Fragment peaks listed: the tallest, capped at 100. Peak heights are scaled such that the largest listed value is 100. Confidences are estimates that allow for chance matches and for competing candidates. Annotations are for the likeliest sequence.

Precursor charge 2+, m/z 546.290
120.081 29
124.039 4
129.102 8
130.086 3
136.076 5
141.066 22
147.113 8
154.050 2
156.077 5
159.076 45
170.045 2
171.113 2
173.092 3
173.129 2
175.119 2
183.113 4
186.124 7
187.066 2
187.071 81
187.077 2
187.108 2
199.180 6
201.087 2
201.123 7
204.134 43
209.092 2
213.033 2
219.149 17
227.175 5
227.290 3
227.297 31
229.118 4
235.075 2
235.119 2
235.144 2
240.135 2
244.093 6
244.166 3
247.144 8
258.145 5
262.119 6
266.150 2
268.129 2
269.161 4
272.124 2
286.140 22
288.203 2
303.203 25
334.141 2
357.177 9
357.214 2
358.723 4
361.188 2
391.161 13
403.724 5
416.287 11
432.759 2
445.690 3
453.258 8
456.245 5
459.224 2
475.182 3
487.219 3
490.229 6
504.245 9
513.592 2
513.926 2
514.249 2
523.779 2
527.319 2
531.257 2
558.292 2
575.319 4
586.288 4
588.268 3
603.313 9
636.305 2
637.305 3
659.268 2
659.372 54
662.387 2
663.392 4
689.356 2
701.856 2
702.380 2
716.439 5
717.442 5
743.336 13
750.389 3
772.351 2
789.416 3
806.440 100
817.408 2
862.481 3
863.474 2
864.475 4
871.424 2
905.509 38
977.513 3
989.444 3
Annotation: 147.113: y1, 204.134: y2, 303.203: y3, 416.287: y4, 659.372: y6, 806.440: y7, 403.724: y7²⁺, 905.509: y8, 453.258: y8²⁺, 187.071: b2, 286.140: b3, 129.102: y1-H2O, 130.086: y1-NH3, 186.124: y2-H2O, 187.108: y2-NH3, 527.319: y5-H2O, 789.416: y7-NH3, 268.129: b3-H2O, 659.268: b6-NH3, 772.351: b7-NH3, 871.424: b8-NH3, 159.076: a2, 258.145: a3, 201.123: internal EV-CO, 219.149: internal VF-CO, 229.118: internal EV, 244.093: internal NE, 247.144: internal VF, 262.119: internal FN, 357.177: internal NEL, 361.188: internal VFN, 391.161: internal FNE, 456.245: internal NELV, 490.229: internal EVFN, 504.245: internal FNEL, 120.081: imm(F)
Match: GEVFNELVGK (very strong, 99%)
Mods: none | Monoisotopic mass: 1090.5659 Da | Intensity explained: 71% | Backbone bonds with an ion: 7 of 9 | Protein match: Integrin beta-1 (ITGB1, P05556) | Protein's organism: Homo sapiens | Measured neutral mass: 1090.565 Da | Residues whose order the peaks leave open: G1-E2, N5-E6

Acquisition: Biological source: Homo sapiens. Digestion was done with trypsin. Instrument: Orbitrap Exploris 480, HCD.